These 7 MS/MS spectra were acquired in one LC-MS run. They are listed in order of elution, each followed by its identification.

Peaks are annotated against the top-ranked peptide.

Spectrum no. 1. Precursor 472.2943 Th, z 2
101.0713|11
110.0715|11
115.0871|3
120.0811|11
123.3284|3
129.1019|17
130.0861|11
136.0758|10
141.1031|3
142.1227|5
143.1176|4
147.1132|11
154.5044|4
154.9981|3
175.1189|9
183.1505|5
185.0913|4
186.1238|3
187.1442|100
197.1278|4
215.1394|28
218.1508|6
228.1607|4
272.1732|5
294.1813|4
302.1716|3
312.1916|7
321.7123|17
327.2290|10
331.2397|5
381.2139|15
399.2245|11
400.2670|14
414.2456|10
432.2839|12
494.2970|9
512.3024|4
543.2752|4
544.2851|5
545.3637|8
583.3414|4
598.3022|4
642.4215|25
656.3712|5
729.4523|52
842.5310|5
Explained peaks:
- y1 +K, 147.1132
- y2 +A, 218.1508
- y3 +I, 331.2397
- y4 +T, 432.2839
- y5 +L, 545.3637
- y6 +P, 642.4215
- y6²⁺, 321.7123
- y7 +S, 729.4523
- y8 +L, 842.5310
- b2 +TL, 215.1394
- b3 +S, 302.1716
- b4 +P, 399.2245
- b5 +L, 512.3024
- y1-H2O, 129.1019
- y1-NH3, 130.0861
- b2-H2O, 197.1278
- b4-H2O, 381.2139
- b5-H2O, 494.2970
- a2, 187.1442
- SP internal, 185.0913
- PLT-H2O internal, 294.1813
- PLT internal, 312.1916
Leading candidate: TLSPLTIAK [high]
Precursor mass error: -1.0 ppm

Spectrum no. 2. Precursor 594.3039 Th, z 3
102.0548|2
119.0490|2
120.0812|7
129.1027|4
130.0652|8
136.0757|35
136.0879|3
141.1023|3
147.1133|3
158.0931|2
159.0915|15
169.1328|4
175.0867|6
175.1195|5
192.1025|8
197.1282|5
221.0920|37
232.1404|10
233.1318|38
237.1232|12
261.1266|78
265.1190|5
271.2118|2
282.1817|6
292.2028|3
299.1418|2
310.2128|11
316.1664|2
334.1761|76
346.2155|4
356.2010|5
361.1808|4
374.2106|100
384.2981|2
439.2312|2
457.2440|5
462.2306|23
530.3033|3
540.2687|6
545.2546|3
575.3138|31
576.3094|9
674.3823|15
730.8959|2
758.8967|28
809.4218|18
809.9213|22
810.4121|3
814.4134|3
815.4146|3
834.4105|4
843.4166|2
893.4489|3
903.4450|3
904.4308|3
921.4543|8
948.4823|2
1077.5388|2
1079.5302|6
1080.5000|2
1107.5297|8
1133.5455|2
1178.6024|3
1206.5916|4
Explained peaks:
- y1 +R, 175.1195
- y2 +G, 232.1404
- y3 +E, 361.1808
- y4 +T, 462.2306
- y5 +I, 575.3138
- y6 +V, 674.3823
- y14²⁺, 758.8967
- y15²⁺ +T, 809.4218
- b2 +YT, 265.1190
- b8, 834.4105
- b10 +SW, 1107.5297
- b11 +V, 1206.5916
- y1-NH3, 158.0931
- b6-NH3²⁺, 316.1664
- b10-H2O²⁺, 545.2546
- a2, 237.1232
- a10, 1079.5302
- a11, 1178.6024
- imm(E), 102.0548
- imm(Y), 136.0757
- imm(W), 159.0915
- y15²⁺ isotope, 809.9213
Leading candidate: YTGGRIGESWVITEGR [high]
Precursor mass error: -0.3 ppm

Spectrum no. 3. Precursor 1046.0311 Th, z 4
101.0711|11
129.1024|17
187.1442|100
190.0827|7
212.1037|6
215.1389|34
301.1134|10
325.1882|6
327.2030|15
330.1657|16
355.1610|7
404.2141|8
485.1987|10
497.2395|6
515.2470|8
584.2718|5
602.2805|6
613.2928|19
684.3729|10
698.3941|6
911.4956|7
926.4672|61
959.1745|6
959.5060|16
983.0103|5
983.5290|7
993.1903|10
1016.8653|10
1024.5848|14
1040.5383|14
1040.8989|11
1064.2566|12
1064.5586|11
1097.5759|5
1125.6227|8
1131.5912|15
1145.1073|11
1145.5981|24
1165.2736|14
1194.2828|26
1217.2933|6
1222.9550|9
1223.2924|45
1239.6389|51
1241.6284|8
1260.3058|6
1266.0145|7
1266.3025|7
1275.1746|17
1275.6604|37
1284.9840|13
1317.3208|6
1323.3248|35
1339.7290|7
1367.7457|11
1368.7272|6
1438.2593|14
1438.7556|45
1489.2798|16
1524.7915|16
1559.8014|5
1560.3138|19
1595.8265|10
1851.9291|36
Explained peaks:
- y10, 1239.6389
- y11 +K, 1367.7457
- y11²⁺, 684.3729
- y16, 1851.9291
- y16²⁺, 926.4672
- y17²⁺ +I, 983.0103
- y20²⁺ +PNL, 1145.1073
- y25²⁺, 1438.2593
- y25³⁺, 959.1745
- y30³⁺, 1097.5759
- y34³⁺, 1222.9550
- b2 +TL, 215.1389
- b3 +D, 330.1657
- b5 +GQ, 515.2470
- b6 +S, 602.2805
- b5-H2O, 497.2395
- b6-H2O, 584.2718
- a2, 187.1442
- PN internal, 212.1037
- DGQ internal, 301.1134
- PNL internal, 325.1882
- PTK internal, 327.2030
- PSAND internal, 485.1987
- PSANDK internal, 613.2928
- PYPNLI internal, 698.3941
- imm(Q), 101.0711
- y25³⁺ isotope, 959.5060
- y25²⁺ isotope, 1438.7556
Leading candidate: TLDGQSSTTTAAATPTKPYPNLIPSANDKPYSSQELFLR [fairly high]
Precursor mass error: -0.3 ppm

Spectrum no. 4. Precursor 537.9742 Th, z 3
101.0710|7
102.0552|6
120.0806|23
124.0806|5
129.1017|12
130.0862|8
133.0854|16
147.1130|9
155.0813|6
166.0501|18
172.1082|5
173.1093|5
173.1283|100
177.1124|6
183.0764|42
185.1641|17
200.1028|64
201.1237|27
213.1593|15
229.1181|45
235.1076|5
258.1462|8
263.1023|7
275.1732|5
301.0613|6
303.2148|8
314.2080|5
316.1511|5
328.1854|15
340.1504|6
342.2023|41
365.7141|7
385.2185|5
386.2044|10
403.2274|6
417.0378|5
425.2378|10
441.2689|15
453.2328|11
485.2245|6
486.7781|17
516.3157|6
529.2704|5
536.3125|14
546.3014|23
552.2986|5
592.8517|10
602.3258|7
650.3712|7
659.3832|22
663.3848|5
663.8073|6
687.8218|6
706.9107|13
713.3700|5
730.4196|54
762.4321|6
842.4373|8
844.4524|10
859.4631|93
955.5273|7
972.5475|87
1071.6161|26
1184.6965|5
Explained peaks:
- y1 +K, 147.1130
- y2 +R, 303.2148
- y4 +NE, 546.3014
- y5 +L, 659.3832
- y6 +A, 730.4196
- y6²⁺, 365.7141
- y7 +E, 859.4631
- y8 +I, 972.5475
- y8²⁺, 486.7781
- y9 +V, 1071.6161
- y9²⁺, 536.3125
- y10 +L, 1184.6965
- y10²⁺, 592.8517
- y11²⁺ +D, 650.3712
- y12²⁺ +L, 706.9107
- b2 +AQ, 200.1028
- y1-H2O, 129.1017
- y1-NH3, 130.0862
- y4-NH3, 529.2704
- y7-NH3, 842.4373
- y8-NH3, 955.5273
- y13-NH3²⁺, 762.4321
- b2-NH3, 183.0764
- a2, 172.1082
- LV-CO internal, 185.1641
- LD-CO internal, 201.1237
- LV internal, 213.1593
- LD internal, 229.1181
- DLV internal, 328.1854
- LDL internal, 342.2023
- LDLV internal, 441.2689
- imm(Q), 101.0710
- imm(E), 102.0552
Leading candidate: AQLDLVIEALNERK [high]
Precursor mass error: +1.0 ppm

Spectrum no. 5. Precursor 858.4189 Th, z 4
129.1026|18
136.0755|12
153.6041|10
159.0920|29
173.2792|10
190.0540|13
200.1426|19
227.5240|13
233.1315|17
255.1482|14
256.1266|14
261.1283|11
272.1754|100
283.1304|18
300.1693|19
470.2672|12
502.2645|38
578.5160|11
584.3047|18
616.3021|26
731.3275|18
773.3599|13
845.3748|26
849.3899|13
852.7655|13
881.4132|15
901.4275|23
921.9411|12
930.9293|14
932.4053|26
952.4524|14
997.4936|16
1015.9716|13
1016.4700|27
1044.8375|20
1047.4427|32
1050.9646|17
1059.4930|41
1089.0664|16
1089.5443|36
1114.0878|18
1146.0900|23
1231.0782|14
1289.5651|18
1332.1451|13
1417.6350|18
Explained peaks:
- y4, 502.2645
- y5 +N, 616.3021
- y6 +D, 731.3275
- y7 +N, 845.3748
- y8 +S, 932.4053
- y9 +D, 1047.4427
- y11 +EI, 1289.5651
- y12 +Q, 1417.6350
- y13²⁺ +K, 773.3599
- y15²⁺ +WE, 930.9293
- y17²⁺ +GI, 1015.9716
- y18²⁺ +S, 1059.4930
- y21²⁺ +TEI, 1231.0782
- b2 +WI, 300.1693
- y18-NH3²⁺, 1050.9646
- a2, 272.1754
- PGTLTN internal, 584.3047
- imm(W), 159.0920
- y17²⁺ isotope, 1016.4700
Leading candidate: WIPGTLTNSTEISGIWEKQEIDSNDNPTER [fairly high]
Precursor mass error: +4.1 ppm

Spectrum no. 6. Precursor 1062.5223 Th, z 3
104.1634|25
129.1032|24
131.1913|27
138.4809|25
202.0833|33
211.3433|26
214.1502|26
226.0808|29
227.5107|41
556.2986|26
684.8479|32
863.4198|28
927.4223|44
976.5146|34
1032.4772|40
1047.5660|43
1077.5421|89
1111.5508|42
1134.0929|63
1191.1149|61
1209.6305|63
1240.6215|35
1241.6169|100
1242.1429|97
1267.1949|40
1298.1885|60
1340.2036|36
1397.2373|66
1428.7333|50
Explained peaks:
- y7, 927.4223
- y9 +AL, 1111.5508
- y10 +E, 1240.6215
- y11²⁺ +K, 684.8479
- y18²⁺, 1077.5421
- y19²⁺ +L, 1134.0929
- y20²⁺ +N, 1191.1149
- y21²⁺ +T, 1241.6169
- y22²⁺ +L, 1298.1885
- y24²⁺ +NM(ox), 1428.7333
- b2 +SN, 202.0833
- b9, 1032.4772
- y9-CH4SO, 1047.5660
- y21-CH4SO²⁺, 1209.6305
Leading candidate: SNQNM(ox)LTNLSQLNETLKEALSNYM(ox)IQR [fairly high]
Precursor mass error: -1.3 ppm

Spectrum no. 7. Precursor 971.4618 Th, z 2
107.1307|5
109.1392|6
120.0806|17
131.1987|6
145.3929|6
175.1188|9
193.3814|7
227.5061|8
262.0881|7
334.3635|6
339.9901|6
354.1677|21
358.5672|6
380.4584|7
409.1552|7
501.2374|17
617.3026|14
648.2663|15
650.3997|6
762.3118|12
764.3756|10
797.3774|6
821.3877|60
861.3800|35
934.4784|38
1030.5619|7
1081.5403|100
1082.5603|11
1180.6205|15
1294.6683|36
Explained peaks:
- y1 +R, 175.1188
- y5, 617.3026
- y6 +F, 764.3756
- y7 +G, 821.3877
- y8 +L, 934.4784
- y9 +F, 1081.5403
- y10 +V, 1180.6205
- y11 +N, 1294.6683
- b3 +(pyro)-QIE, 354.1677
- b4 +F, 501.2374
- b5 +M(ox), 648.2663
- b6 +N, 762.3118
- b7 +V, 861.3800
- M(ox)N internal, 262.0881
- FM(ox)N internal, 409.1552
- imm(F), 120.0806
Leading candidate: (pyro)-QIEFM(ox)NVFLGFEQANR [high]
Precursor mass error: -0.0 ppm

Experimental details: The sample was prepared from Saccharomyces cerevisiae. Mitochondria solubilised in digitonin for blue-native PAGE slices, or in Laemmli buffer for SDS-PAGE sections; in-gel tryptic digestion; nano-LC C18 reversed phase; Orbitrap Exploris 480, positive mode, data-dependent HCD MS/MS, label-free. Peptides were produced with trypsin as the protease. The data come from Orbitrap Exploris 480.